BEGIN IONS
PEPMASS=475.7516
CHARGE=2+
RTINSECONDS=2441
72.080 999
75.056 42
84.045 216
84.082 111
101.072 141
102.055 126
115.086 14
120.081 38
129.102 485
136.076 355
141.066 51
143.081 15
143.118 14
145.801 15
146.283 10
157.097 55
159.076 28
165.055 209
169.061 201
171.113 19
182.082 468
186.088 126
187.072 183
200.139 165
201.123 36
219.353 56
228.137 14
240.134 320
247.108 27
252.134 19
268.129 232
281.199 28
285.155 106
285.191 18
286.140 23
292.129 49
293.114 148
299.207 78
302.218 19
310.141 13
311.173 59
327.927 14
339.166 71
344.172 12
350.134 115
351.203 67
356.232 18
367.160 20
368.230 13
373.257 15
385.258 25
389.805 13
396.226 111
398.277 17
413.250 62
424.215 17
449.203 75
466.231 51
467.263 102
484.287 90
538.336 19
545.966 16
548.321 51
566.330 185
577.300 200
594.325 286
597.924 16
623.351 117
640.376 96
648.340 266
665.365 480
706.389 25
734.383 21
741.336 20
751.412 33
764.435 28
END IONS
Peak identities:
| m/z | ion |
|---|---|
| 182.082 | y1 |
| 310.141 | y2 |
| 367.160 | y3 |
| 466.231 | y4 |
| 594.325 | y5 |
| 665.365 | y6 |
| 764.435 | y7 |
| 187.072 | b2 |
| 286.140 | b3 |
| 292.129 | y2-H2O |
| 293.114 | y2-NH3 |
| 350.134 | y3-NH3 |
| 449.203 | y4-NH3 |
| 577.300 | y5-NH3 |
| 648.340 | y6-NH3 |
| 169.061 | b2-H2O |
| 268.129 | b3-H2O |
| 339.166 | b4-H2O |
| 467.263 | b5-H2O |
| 566.330 | b6-H2O |
| 623.351 | b7-H2O |
| 751.412 | b8-H2O |
| 102.055 | a1 |
| 159.076 | a2 |
| 129.102 | internal GV-CO |
| 143.118 | internal VA-CO |
| 157.097 | internal GV |
| 171.113 | internal VA |
| 186.088 | internal GQ |
| 200.139 | internal AK |
| 228.137 | internal GVA |
| 285.155 | internal VGQ |
| 285.191 | internal KVG |
| 299.207 | internal VAK |
| 356.232 | internal GVAK |
| 398.277 | internal VAKV |
| 413.250 | internal KVGQ |
| 72.080 | Imm-V |
| 84.045 | Imm-E-H2O |
| 84.082 | Imm-K-NH3 |
| 101.072 | Imm-Q |
| 136.076 | Imm-Y |
Peptide candidates:
1. EGVAKVGQY, probability 0.99
Modified residues: none; Theoretical neutral mass: 949.4869 Da; Precursor error: +1.8 ppm; Share of listed intensity explained: 80%; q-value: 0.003; Taxon: Homo sapiens; Precursor neutral mass: 949.489 Da; Residues the ladder does not order: E1-G2

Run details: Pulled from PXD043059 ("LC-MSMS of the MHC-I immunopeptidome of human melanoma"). The material is from Homo sapiens. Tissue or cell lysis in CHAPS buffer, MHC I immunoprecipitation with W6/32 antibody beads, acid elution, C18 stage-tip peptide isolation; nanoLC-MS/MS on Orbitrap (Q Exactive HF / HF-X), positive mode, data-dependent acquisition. Conditions of this sample: extract: MHC class I immunoprecipitated peptides. No digest: the peptides were measured without adding a protease.